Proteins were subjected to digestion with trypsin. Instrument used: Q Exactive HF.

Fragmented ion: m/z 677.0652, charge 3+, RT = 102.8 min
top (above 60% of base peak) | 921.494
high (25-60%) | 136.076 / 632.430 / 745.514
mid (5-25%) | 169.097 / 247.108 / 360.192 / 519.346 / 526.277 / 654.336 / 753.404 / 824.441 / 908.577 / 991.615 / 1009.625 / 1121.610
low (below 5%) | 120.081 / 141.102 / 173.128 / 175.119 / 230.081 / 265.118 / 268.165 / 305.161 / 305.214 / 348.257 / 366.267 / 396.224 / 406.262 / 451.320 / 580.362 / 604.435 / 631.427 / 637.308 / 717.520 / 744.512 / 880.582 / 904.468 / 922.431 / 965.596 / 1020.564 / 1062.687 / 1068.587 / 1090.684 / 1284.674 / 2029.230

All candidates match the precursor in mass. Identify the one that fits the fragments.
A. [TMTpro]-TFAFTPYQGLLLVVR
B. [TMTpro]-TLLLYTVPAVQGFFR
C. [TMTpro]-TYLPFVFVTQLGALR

Final answer: B, [TMTpro]-TLLLYTVPAVQGFFR.

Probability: 99%
Labelled peaks: 175.119: y1, 526.277: y4, 654.336: y5, 753.404: y6, 824.441: y7, 921.494: y8, 1020.564: y9, 1121.610: y10, 1284.674: y11, 406.262: b1, 519.346: b2, 632.430: b3, 745.514: b4, 908.577: b5, 1009.625: b6, 305.161: y2-17, 637.308: y5-17, 904.468: y8-17, 991.615: b6-18, 1090.684: b7-18, 604.435: a3, 717.520: a4, 880.582: a5, 141.102: PA-28 internal, 169.097: PA internal, 247.108: YT-18 internal, 265.118: YT internal, 268.165: VPA internal, 396.224: PAVQ internal, 120.081: Imm-F, 136.076: Imm-Y, 305.214: intact tag